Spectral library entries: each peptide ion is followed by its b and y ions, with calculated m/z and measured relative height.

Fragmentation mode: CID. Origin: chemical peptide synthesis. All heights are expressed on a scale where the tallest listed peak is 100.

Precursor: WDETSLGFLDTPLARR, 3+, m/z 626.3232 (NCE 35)
258.1743/1.7 <y4++>;302.1135/8.8 <b2>;306.7007/1.7 <y5++>;331.2201/0.9 <y2>;357.2245/18.4 <y6++>;402.2572/2.4 <y3>;431.1561/6.2 <b3>;471.2800/9.2 <y8++>
515.3412/11.7 <y4>;532.2038/7.0 <b4>;544.8142/15.6 <y9++>;573.3250/100.0 <y10++>;612.3940/12.2 <y5>;619.2358/4.4 <b5>;629.8669/10.4 <y11++>;673.3830/52.1 <y12++>
713.4417/3.1 <y6>;723.9068/50.2 <y13++>;788.4281/87.4 <y14++>;789.3414/26.7 <b7>;828.4686/1.6 <y7>;845.9416/37.4 <y15++>;851.9254/4.9 <b15++>;936.4098/5.8 <b8>
941.5527/1.6 <y8>;1049.4939/2.8 <b9>;1088.6211/0.8 <y9>;1145.6426/0.2 <y10>;1164.5208/0.6 <b10>

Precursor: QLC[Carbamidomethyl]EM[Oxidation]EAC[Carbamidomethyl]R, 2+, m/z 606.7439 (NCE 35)
175.1190/10.1 <y1>;242.1499/8.4 <b2>;268.1183/0.9 <y4++>;335.1496/82.5 <y2>;402.1806/6.1 <b3>;406.1573/71.0 <y6++>;406.1867/71.0 <y3>;486.1726/100.0 <y7++>
531.2231/3.8 <b4>;535.2293/67.3 <y4>;542.7147/14.4 <y8++>;678.2585/2.6 <b5>;682.2647/57.5 <y5>;807.3011/4.9 <b6>;811.3073/56.4 <y6>;878.3383/15.9 <b7>
971.3380/41.9 <y7>;1038.3689/3.6 <b8>;1084.4220/1.9 <y8>

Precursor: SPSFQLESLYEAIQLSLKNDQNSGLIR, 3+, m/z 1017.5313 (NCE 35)
288.2030/0.1 <y2>;330.1954/0.2 <y6++>;394.2247/0.1 <y7++>;401.2871/3.9 <y3>;419.1925/2.1 <b4>;458.3085/1.8 <y4>;545.3406/2.3 <y5>;547.2511/7.1 <b5>
572.8071/4.3 <y10++>;629.3491/1.9 <y11++>;659.3835/2.9 <y6>;660.3351/7.1 <b6>;672.8651/3.9 <y12++>;729.4072/3.0 <y13++>;787.4421/17.3 <y7>;789.3777/8.5 <b7>
793.4365/3.5 <y14++>;849.9785/7.3 <y15++>;876.4098/3.1 <b8>;885.4971/7.9 <y16++>;902.4690/4.6 <y8>;950.0184/12.6 <y17++>;989.4938/5.7 <b9>;1016.5120/0.1 <y9>
1031.5500/20.7 <y18++>;1075.0624/0.6 <b19++>;1088.0920/13.3 <y19++>;1131.6080/40.5 <y20++>;1132.5759/77.1 <b20++>;1144.6069/9.4 <y10>;1152.5571/2.5 <b10>;1196.1294/48.3 <y21++>
1196.6052/100.0 <b21++>;1252.6714/52.4 <y22++>;1253.6266/99.5 <b22++>;1257.6909/4.0 <y11>;1281.5997/2.9 <b11>;1297.1427/0.1 <b23++>;1316.7007/67.3 <y23++>;1325.6534/0.4 <b24++>
1344.7230/9.2 <y12>;1352.6368/3.0 <b12>;1382.1954/2.4 <b25++>;1390.2349/34.5 <y24++>;1433.7509/32.2 <y25++>;1438.7374/2.5 <b26++>;1457.8070/3.9 <y13>;1465.7209/3.2 <b13>
1585.8656/3.2 <y14>;1593.7795/0.9 <b14>;1698.9497/0.9 <y15>;1706.8635/1.2 <b15>;1769.9868/0.7 <y16>;1793.8956/0.3 <b16>;1899.0294/0.3 <y17>;1906.9796/0.2 <b17>

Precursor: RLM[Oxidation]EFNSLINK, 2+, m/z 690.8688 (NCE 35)
261.1557/48.8 <y2>;270.1924/4.1 <b2>;287.6816/2.4 <y5++>;347.1731/4.6 <b5++>;374.2398/23.6 <y3>;404.1945/7.5 <b6++>;417.2278/6.4 <b3>;418.2372/2.5 <y7++>
447.7105/16.5 <b7++>;487.3239/11.0 <y4>;504.2526/5.1 <b8++>;546.2704/17.0 <b4>;556.2762/3.5 <y9++>;574.3559/22.8 <y5>;612.8183/13.9 <y10++>;693.3389/0.6 <b5>
807.3818/11.8 <b6>;835.4672/15.6 <y7>;894.4138/21.0 <b7>;964.5098/1.6 <y8>;1007.4979/75.0 <b8>;1120.5819/100.0 <b9>;1224.6293/0.9 <y10>;1234.6249/32.0 <b10>

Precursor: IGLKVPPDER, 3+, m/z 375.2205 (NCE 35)
171.1128/3.8 <b2>;175.1190/1.9 <y1>;210.0979/0.1 <y3++>;256.1837/0.7 <b5++>;258.6243/0.6 <y4++>;284.1969/0.6 <b3>;304.1616/14.8 <y2>;304.7101/14.8 <b6++>
307.1506/21.6 <y5++>;353.2365/4.6 <b7++>;410.7500/1.9 <b8++>;412.2918/2.4 <b4>;419.1885/4.9 <y3>;420.7323/4.6 <y7++>;475.2713/0.9 <b9++>;477.2744/27.7 <y8++>
505.7851/100.0 <y9++>;511.3603/9.0 <b5>;516.2413/13.4 <y4>;608.4130/1.6 <b6>;613.2940/8.4 <y5>;705.4658/0.1 <b7>;712.3624/2.7 <y6>;820.4927/0.1 <b8>
840.4574/0.1 <y7>

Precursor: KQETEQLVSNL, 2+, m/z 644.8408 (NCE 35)
246.1448/12.7 <y2>;257.1608/9.8 <b2>;333.1768/32.9 <y3>;386.2034/19.1 <b3>;429.2218/12.2 <b7++>;432.2453/16.6 <y4>;487.2511/18.7 <b4>;545.3293/17.9 <y5>
616.2937/30.5 <b5>;673.3879/13.7 <y6>;744.3522/20.9 <b6>;802.4305/42.4 <y7>;857.4363/48.3 <b7>;903.4782/21.5 <y8>;956.5048/100.0 <b8>;1032.5208/34.4 <y9>
1043.5367/18.2 <b9>;1157.5797/4.9 <b10>;1160.5793/41.6 <y10>

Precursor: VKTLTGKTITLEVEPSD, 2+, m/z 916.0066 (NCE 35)
318.1296/36.7 <y3>;329.2183/0.5 <b3>;415.2607/0.3 <b8++>;442.3024/1.0 <b4>;447.1722/7.2 <y4>;522.3266/0.5 <b10++>;543.3501/2.6 <b5>;546.2406/2.0 <y5>
578.8687/1.3 <b11++>;600.3715/1.2 <b6>;616.3245/0.7 <y11++>;643.3900/3.5 <b12++>;644.8352/0.4 <y12++>;675.2832/9.0 <y6>;692.9241/8.2 <b13++>;695.3590/0.3 <y13++>
728.4665/7.6 <b7>;751.9011/0.7 <y14++>;757.4454/27.9 <b14++>;788.3672/3.9 <y7>;802.4249/1.0 <y15++>;805.9718/7.0 <b15++>;829.5142/3.4 <b8>;849.4879/13.3 <b16++>
866.4724/2.6 <y16++>;889.4149/9.4 <y8>;942.5983/16.6 <b9>;1002.4990/1.3 <y9>;1043.6459/8.6 <b10>;1103.5466/1.5 <y10>;1156.7300/37.5 <b11>;1231.6416/1.6 <y11>
1285.7726/19.8 <b12>;1288.6631/7.6 <y12>;1384.8409/39.3 <b13>;1389.7108/3.9 <y13>;1502.7948/2.1 <y14>;1513.8835/100.0 <b14>;1603.8425/5.6 <y15>;1697.9684/0.1 <b16>

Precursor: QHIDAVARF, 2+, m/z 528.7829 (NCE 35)
166.0863/7.4 <y1>;247.6215/0.4 <b4++>;266.1248/11.1 <b2>;282.1686/0.3 <y5++>;283.1401/0.3 <b5++>;322.1874/22.9 <y2>;332.6743/0.4 <b6++>;368.1928/0.3 <b7++>
379.2088/17.2 <b3>;393.2245/81.2 <y3>;396.2242/0.9 <y7++>;446.2434/32.2 <b8++>;464.7536/13.2 <y8++>;492.2929/45.9 <y4>;494.2358/3.2 <b4>;563.3300/53.4 <y5>
565.2729/3.3 <b5>;664.3413/4.8 <b6>;678.3569/100.0 <y6>;735.3784/2.2 <b7>;791.4410/98.8 <y7>;891.4796/2.1 <b8>;928.4999/3.4 <y8>

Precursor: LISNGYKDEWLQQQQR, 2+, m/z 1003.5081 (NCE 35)
303.1775/5.7 <y2>;314.2074/1.3 <b3>;428.2504/0.7 <b4>;431.2361/10.9 <y3>;446.2322/1.2 <b8++>;485.2718/1.0 <b5>;510.7535/1.0 <b9++>;558.2833/3.3 <y8++>
559.2947/21.8 <y4>;648.3351/3.9 <b6>;660.3351/3.1 <b11++>;679.8442/6.5 <y10++>;687.3533/32.5 <y5>;724.3644/3.2 <b12++>;761.3759/11.4 <y11++>;776.4301/9.1 <b7>
788.3937/2.4 <b13++>;800.4373/43.2 <y6>;846.9081/14.1 <y13++>;852.4230/4.8 <b14++>;890.4241/63.5 <y14++>;891.4570/28.9 <b8>;916.4523/5.7 <b15++>;986.5167/100.0 <y7>
1020.4996/10.8 <b9>;1115.5592/46.5 <y8>;1206.5790/4.3 <b10>;1230.5862/58.9 <y9>;1319.6631/7.9 <b11>;1358.6812/32.3 <y10>;1447.7216/16.9 <b12>;1521.7445/4.9 <y11>
1575.7802/8.5 <b13>;1578.7660/6.8 <y12>;1692.8088/2.9 <y13>;1703.8387/4.3 <b14>;1779.8409/5.0 <y14>;1831.8973/2.1 <b15>

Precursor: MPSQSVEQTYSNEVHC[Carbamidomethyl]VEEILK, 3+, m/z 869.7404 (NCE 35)
260.1969/2.4 <y2>;316.1326/5.1 <b3>;316.1867/5.1 <y5++>;365.7209/0.1 <y6++>;373.2809/5.5 <y3>;444.1911/6.4 <b4>;502.3235/11.0 <y4>;514.2657/14.9 <y8++>
531.2231/5.9 <b5>;563.7999/10.0 <y9++>;628.3212/4.0 <y10++>;630.2916/4.7 <b6>;631.3661/8.7 <y5>;685.3427/7.9 <y11++>;728.8586/15.2 <y12++>;730.4345/11.8 <y6>
759.3342/12.4 <b7>;859.3779/12.1 <b15++>;860.9142/18.3 <y14++>;887.3928/5.9 <b8>;890.4652/22.9 <y7>;939.3932/5.6 <b16++>;988.4404/9.8 <b9>;988.9275/9.8 <b17++>
989.4648/100.0 <y16++>;1027.5240/43.5 <y8>;1038.9989/64.9 <y17++>;1117.9701/29.3 <b19++>;1126.5925/12.9 <y9>;1151.5038/6.8 <b10>;1231.0542/8.6 <b21++>;1255.6351/5.5 <y10>
1352.5787/2.0 <b12>;1369.6780/3.6 <y11>;1456.7101/7.8 <y12>;1481.6213/4.4 <b13>;1580.6897/2.9 <b14>;1619.7734/1.7 <y13>;1720.8210/1.6 <y14>;1848.8796/0.2 <y15>
1977.9222/0.8 <y16>

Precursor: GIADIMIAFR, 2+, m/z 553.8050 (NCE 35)
171.1128/7.9 <b2>;175.1190/6.1 <y1>;242.1499/8.5 <b3>;319.1782/0.2 <y5++>;322.1874/66.0 <y2>;357.1768/14.1 <b4>;393.2245/58.8 <y3>;433.2336/1.1 <y7++>
468.7522/15.8 <y8++>;470.2609/65.3 <b5>;506.3085/50.2 <y4>;525.2943/25.7 <y9++>;601.3014/33.0 <b6>;637.3490/100.0 <y5>;714.3855/44.1 <b7>;750.4331/25.8 <y6>
785.4226/56.8 <b8>;865.4600/29.0 <y7>;932.4910/16.1 <b9>;936.4971/56.2 <y8>

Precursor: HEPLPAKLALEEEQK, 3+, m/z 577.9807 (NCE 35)
182.5844/0.1 <b3++>;202.6106/0.7 <y3++>;239.1264/5.3 <b4++>;267.1088/24.5 <b2>;267.1319/24.5 <y4++>;275.1714/4.8 <y2>;287.6528/1.7 <b5++>;323.1714/0.9 <b6++>
331.6532/1.3 <y5++>;364.1616/2.8 <b3>;387.2189/1.9 <b7++>;388.1953/1.2 <y6++>;404.2140/3.7 <y3>;443.7609/5.5 <b8++>;477.2456/16.7 <b4>;479.2794/19.9 <b9++>
480.2558/6.6 <y8++>;533.2566/9.9 <y4>;544.3033/8.0 <y9++>;574.2984/0.1 <b5>;600.3428/4.7 <b11++>;628.3483/23.0 <y11++>;645.3355/16.1 <b6>;662.2991/19.2 <y5>
664.8641/7.2 <b12++>;729.3854/17.2 <b13++>;733.4167/100.0 <y13++>;773.4304/14.3 <b7>;775.3832/20.5 <y6>;797.9380/5.3 <y14++>;846.4203/49.5 <y7>;886.5145/1.0 <b8>
957.5516/8.3 <b9>;959.5044/12.5 <y8>;1070.6357/0.2 <b10>;1087.5994/0.8 <y9>;1199.6783/0.1 <b11>;1255.6892/2.6 <y11>

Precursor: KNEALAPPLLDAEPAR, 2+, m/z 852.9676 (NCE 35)
243.1452/0.8 <b2>;246.1561/0.2 <y2>;343.2088/5.2 <y3>;372.1878/1.5 <b3>;411.2294/1.3 <b8++>;443.2249/2.1 <b4>;472.2514/1.2 <y4>;491.2718/1.8 <y9++>
524.3135/2.2 <b10++>;539.7982/5.1 <y10++>;543.2885/8.6 <y5>;556.3090/5.9 <b5>;575.3168/2.2 <y11++>;617.3455/3.2 <b12++>;627.3461/29.6 <b6>;658.3155/4.9 <y6>
667.3774/1.5 <y13++>;724.3988/3.3 <b7>;730.3932/2.5 <b14++>;731.8986/8.7 <y14++>;765.9117/3.9 <b15++>;771.3995/5.6 <y7>;821.4516/7.7 <b8>;884.4836/2.3 <y8>
934.5356/3.5 <b9>;981.5364/5.1 <y9>;1047.6198/2.5 <b10>;1078.5891/100.0 <y10>;1149.6262/17.7 <y11>;1162.6466/8.6 <b11>;1233.6837/0.9 <b12>;1262.7103/7.2 <y12>
1333.7474/2.5 <y13>;1362.7263/6.7 <b13>;1459.7792/0.3 <b14>;1462.7900/2.3 <y14>;1530.8163/1.4 <b15>;1576.8330/2.1 <y15>

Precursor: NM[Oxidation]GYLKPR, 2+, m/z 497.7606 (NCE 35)
175.1190/5.3 <y1>;257.1790/0.7 <y4++>;262.0856/27.5 <b2>;272.1717/52.6 <y2>;319.1071/8.8 <b3>;338.7107/2.3 <y5++>;362.1783/0.2 <b6++>;367.2214/13.4 <y6++>
400.2667/26.3 <y3>;440.7391/37.2 <y7++>;482.1704/16.3 <b4>;513.3508/38.0 <y4>;595.2545/11.7 <b5>;676.4141/13.5 <y5>;723.3494/7.2 <b6>;733.4355/100.0 <y6>
820.4022/2.1 <b7>;880.4709/0.4 <y7>